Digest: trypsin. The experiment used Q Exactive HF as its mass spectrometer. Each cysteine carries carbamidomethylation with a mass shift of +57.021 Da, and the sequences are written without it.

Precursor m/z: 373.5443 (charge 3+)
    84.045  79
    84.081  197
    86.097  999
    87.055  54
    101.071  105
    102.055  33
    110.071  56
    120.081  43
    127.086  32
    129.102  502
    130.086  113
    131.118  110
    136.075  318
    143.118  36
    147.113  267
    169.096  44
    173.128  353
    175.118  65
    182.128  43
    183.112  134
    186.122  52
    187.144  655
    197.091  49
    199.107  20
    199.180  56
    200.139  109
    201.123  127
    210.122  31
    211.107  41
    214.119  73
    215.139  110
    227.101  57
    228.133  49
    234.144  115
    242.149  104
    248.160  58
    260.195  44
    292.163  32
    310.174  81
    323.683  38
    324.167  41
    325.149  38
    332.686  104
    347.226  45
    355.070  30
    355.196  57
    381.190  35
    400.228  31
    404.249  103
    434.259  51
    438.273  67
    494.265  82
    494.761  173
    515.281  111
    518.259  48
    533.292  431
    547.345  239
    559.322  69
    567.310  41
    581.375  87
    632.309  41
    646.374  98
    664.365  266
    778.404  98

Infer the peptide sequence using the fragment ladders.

A precursor at m/z 373.5443 with charge 3+ means a neutral mass of 1117.611 Da.

y ions read from the C-terminal end; the starting point is water plus a proton (19.018):
y1 147.113: +128.095 = K
y2 310.174: +163.061 = Y
y3 438.273: +128.099 = K
y4 567.310: +129.037 = E
y5 664.365: +97.055 = P
y6 778.404: +114.039 = N
Remaining mass between the last y ion and MH+: 340.21 = an unresolved gap

Putting the steps together: <gap 340.21>NPEKYK. This is not a full sequence.

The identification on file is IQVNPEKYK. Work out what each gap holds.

340.21: IQV, 340.211 by calculation
The whole peptide comes to 1117.613 Da, against 1117.611 measured.

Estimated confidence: 99%
Explained peaks: 147.11 [y1 +K], 310.17 [y2 +Y], 438.27 [y3 +K], 567.31 [y4 +E], 664.37 [y5 +P], 332.69 [y5^2], 778.40 [y6 +N], 242.15 [b2 +IQ], 129.10 [y1-18], 130.09 [y1-17], 292.16 [y2-18], 323.68 [y5-18^2], 381.19 [y6-17^2], 494.27 [y8-18^2], 494.76 [y8-17^2], 355.20 [int. PEK], 518.26 [int. PEKY], 84.05 [immonium E-18], 84.08 [immonium K-17], 86.10 [immonium L/I], 87.06 [immonium N], 101.07 [immonium Q], 102.06 [immonium E], 136.08 [immonium Y]
Another precursor seems to contribute: TIEGLSK (2+, m/z 374.22): 215.14 [b2], 234.14 [y2], 347.23 [y3], 404.25 [y4], 533.29 [y5], 646.37 [y6]